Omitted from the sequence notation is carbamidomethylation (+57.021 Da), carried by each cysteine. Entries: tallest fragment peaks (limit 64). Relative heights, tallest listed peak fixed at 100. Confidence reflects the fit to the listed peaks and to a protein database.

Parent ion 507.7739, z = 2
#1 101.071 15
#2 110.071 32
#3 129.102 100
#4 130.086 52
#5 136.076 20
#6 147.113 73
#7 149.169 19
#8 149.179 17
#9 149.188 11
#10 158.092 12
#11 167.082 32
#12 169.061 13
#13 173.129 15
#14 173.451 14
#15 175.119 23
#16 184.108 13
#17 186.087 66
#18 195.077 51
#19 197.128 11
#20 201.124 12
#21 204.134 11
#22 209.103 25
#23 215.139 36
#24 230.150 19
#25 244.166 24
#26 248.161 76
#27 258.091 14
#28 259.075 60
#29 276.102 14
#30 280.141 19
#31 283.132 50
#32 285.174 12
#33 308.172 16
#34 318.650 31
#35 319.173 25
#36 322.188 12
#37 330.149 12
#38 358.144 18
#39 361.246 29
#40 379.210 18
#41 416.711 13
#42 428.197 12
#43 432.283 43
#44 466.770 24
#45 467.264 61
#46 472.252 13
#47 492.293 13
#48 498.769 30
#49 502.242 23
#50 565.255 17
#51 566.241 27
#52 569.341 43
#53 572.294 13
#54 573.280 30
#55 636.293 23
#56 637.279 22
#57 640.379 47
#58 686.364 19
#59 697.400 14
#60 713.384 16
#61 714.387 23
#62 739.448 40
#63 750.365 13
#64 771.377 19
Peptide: QM(+15.99)VAHALTK (secure)
Mods: oxidation on M2
Chemical formula: C43H75N13O13S
Monoisotopic mass: 1013.5328 Da
Error: +0.4 ppm
Bonds covered: 7 of 8
Source protein: Acyl-CoA dehydrogenase, C-terminal domain protein (acdA, D5REL3)
Neutral mass: 1013.533 Da
Residues whose order the peaks leave open: Q1-M2
Ion assignments: {"y1": 147.113, "y2": 248.161, "y3": 361.246, "y4": 432.283, "y5": 569.341, "y5²⁺": 285.174, "y6": 640.379, "y7": 739.448, "b2": 276.102, "y1-H2O": 129.102, "y1-NH3": 130.086, "y2-H2O": 230.150, "b2-H2O": 258.091, "b2-NH3": 259.075, "b3-NH3": 358.144, "b4-H2O": 428.197, "b5-H2O": 565.255, "b5-NH3": 566.241, "b5-H2O²⁺": 283.132, "b6-H2O": 636.293, "b6-NH3": 637.279, "b6-H2O²⁺": 318.650, "b7-NH3": 750.365, "a1": 101.071, "prec-H2O²⁺": 498.769, "internal LT-H2O": 197.128, "internal AH": 209.103, "internal LT": 215.139, "internal AHA": 280.141, "internal VAH": 308.172, "internal HAL": 322.188, "internal VAHA": 379.210, "immonium H": 110.071}

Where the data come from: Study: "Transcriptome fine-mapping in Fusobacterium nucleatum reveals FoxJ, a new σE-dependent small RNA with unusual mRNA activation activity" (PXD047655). Origin (species): Fusobacterium nucleatum subsp. nucleatum ATCC 23726. Recorded for this sample: strain: ATCC 23726; material: cells; genome: NZ_CP028109.1. The enzyme used for digestion was trypsin. Fragmentation: HCD; instrument: Orbitrap Fusion.